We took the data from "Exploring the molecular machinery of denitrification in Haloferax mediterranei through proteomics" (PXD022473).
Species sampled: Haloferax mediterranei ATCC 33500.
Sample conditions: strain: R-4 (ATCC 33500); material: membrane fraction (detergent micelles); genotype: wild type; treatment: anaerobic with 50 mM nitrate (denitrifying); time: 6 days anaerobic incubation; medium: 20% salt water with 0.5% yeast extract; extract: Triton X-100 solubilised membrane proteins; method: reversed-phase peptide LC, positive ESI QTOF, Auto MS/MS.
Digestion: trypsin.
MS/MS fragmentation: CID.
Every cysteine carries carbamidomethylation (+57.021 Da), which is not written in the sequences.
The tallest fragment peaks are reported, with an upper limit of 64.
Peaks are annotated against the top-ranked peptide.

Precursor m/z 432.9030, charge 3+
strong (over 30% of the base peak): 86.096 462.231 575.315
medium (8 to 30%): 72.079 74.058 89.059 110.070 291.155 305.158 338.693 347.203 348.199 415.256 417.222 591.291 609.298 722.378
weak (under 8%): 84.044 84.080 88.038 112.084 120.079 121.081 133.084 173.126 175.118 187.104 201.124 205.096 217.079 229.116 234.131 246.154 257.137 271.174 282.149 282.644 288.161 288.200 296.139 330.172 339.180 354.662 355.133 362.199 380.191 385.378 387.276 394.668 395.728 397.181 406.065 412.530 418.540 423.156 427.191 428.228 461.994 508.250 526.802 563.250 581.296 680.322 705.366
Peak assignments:
175.118 y1+
246.154 y2+
347.203 y3+
462.231 y4+
575.315 y5+
288.161 y5++
380.191 b3+
508.250 b4+
609.298 b5+
305.158 b5++
722.378 b6+
330.172 y3-NH3+
591.291 b5-H2O+
705.366 b6-NH3+
201.124 int(LD-CO)
229.116 int(LD)
84.044 immonium E-H2O
86.096 immonium L/I
88.038 immonium D
110.070 immonium H
Proposed peptides: {"LHEQTILDTAR": 0.99}
Formula: C55H93N17O19
Monoisotopic mass: 1295.6834 Da
Precursor mass error: +2.9 ppm
Protein match: UPF0201 protein HFX_0137 (HFX_0137, I3R0W9)
Location: 56-66
Protein's organism: Haloferax mediterranei
Residues the ladder does not order: L1-E3